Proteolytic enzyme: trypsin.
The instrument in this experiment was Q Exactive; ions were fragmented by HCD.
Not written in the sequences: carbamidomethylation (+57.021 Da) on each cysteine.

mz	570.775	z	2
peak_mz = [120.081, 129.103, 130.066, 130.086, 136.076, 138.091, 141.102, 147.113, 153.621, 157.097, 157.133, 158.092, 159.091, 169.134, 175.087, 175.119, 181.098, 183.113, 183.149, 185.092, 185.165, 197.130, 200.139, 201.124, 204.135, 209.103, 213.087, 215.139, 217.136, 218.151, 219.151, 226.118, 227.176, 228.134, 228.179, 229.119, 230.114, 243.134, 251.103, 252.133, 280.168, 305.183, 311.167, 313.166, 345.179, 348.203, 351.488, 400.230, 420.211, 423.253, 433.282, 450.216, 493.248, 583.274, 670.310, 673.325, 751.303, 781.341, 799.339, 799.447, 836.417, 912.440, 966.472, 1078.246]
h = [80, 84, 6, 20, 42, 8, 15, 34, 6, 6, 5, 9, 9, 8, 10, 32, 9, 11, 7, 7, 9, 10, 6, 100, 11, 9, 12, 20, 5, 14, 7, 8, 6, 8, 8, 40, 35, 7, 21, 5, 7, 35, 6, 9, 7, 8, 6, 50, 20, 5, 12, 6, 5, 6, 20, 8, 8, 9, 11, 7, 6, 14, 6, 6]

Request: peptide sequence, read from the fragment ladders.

For precursor m/z 570.775 and charge 2+: neutral mass 1139.535 Da.

The y ladder begins at 19.018 (water plus a proton) and is read from the C-terminus:
y1 147.113: +128.095 = K
y2 218.151: +71.038 = A
y3 305.183: +87.032 = S
y4 420.211: +115.028 = possibly D
y5 583.274: +163.063 = Y
y6 670.310: +87.036 = S
y7 799.339: +129.029 = E
y8 912.440: +113.101 = L/I
From the final y ion to the whole peptide (MH+): 228.10 = a gap that may be D + L/I, or E + V, or M + P, or N + N (this step gives no order)

Partial sequence: <228.10>LESY<115.028>SAK. Each L may be isoleucine.

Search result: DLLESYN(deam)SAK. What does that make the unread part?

- DL: calculated 228.111, observed 228.10
- N(deam): calculated 115.027, observed 115.028
Peptide mass: 1139.535 Da (calculated).

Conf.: 0.99
Labelled peaks: 129.103 is y1-H2O; 130.086 is y1-NH3; 136.076 is Y immonium; 147.113 is y1; 200.139 is y2-H2O; 201.124 is a2; 218.151 is y2; 229.119 is b2; 305.183 is y3; 420.211 is y4; 583.274 is y5; 670.310 is y6; 781.341 is y7-H2O; 799.339 is y7; 912.440 is y8